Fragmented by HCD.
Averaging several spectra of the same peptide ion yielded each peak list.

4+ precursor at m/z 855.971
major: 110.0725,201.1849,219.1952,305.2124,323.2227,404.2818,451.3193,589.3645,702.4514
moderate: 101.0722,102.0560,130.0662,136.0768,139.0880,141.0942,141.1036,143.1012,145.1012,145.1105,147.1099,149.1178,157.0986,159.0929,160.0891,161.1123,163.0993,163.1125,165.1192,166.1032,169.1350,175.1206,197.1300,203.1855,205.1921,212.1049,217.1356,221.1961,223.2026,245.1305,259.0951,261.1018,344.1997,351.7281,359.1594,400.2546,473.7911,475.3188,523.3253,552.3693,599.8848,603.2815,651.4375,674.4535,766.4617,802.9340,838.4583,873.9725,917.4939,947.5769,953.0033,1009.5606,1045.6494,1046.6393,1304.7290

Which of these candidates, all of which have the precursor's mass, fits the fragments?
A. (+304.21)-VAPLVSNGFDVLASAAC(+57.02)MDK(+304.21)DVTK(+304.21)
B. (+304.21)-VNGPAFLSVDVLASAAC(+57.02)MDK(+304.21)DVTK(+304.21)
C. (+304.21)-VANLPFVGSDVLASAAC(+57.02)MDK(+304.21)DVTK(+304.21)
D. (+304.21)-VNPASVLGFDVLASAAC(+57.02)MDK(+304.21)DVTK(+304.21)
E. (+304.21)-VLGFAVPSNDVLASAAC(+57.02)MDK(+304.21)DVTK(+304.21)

C. Match counts for b and y ions: 15 for A, 14 for B, 18 for C, 14 for D and 14 for E.

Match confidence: secure
Fragment ions: {"y1": 451.3193, "y2": 552.3693, "y3": 651.4375, "y4": 766.4617, "y5 2+": 599.8848, "y5 3+": 400.2546, "y8 2+": 802.9340, "y9 2+": 838.4583, "y10 2+": 873.9725, "y11 2+": 917.4939, "y12 2+": 953.0033, "y13 2+": 1009.5606, "b1": 404.2818, "b2": 475.3188, "b3": 589.3645, "b4": 702.4514, "b7": 1045.6494, "b10": 1304.7290, "a4": 674.4535, "internal-PFV": 344.1997, "internal-VGSD": 359.1594, "internal-PFVGSD": 603.2815, "cleaved tag": 305.2124, "b7 isotope": 1046.6393}